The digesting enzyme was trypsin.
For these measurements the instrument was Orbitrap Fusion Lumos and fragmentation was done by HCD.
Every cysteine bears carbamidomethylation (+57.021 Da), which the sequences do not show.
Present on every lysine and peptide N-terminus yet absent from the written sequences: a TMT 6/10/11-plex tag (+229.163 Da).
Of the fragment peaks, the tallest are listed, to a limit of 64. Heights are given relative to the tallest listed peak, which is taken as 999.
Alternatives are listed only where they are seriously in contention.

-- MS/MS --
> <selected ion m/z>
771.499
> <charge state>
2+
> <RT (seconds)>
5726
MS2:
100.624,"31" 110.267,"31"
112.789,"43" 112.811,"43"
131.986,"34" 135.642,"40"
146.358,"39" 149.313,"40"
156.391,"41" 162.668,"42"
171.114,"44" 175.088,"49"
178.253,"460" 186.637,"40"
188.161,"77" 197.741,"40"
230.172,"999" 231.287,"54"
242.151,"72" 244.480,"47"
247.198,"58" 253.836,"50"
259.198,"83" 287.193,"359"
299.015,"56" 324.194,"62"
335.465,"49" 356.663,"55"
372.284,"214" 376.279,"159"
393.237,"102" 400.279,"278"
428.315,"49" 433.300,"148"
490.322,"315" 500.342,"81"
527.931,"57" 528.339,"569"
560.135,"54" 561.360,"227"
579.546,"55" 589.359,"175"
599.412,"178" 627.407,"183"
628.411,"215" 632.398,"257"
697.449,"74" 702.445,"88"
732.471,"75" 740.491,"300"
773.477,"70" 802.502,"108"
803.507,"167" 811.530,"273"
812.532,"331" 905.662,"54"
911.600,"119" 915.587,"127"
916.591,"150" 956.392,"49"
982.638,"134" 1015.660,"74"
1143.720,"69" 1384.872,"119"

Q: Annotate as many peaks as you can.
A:
376.279 y1 +K
433.300 y2 +G
490.322 y3 +G
561.360 y4 +A
632.398 y5 +A
802.502 y7 +AV
915.587 y8 +L
628.411 y11 2+ +IQV
287.193 b1 +G
400.279 b2 +I
528.339 b3 +Q
627.407 b4 +V
740.491 b5 +L
811.530 b6 +A
259.198 a1
372.284 a2
500.342 a3
599.412 a4
171.114 AV internal
242.151 IQ internal
230.172 cleaved tag

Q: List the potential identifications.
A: GIQVLAVAAGGK, 99%

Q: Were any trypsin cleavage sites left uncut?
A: No missed cleavages.

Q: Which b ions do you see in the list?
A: b1, b2, b3, b4, b5 and b6.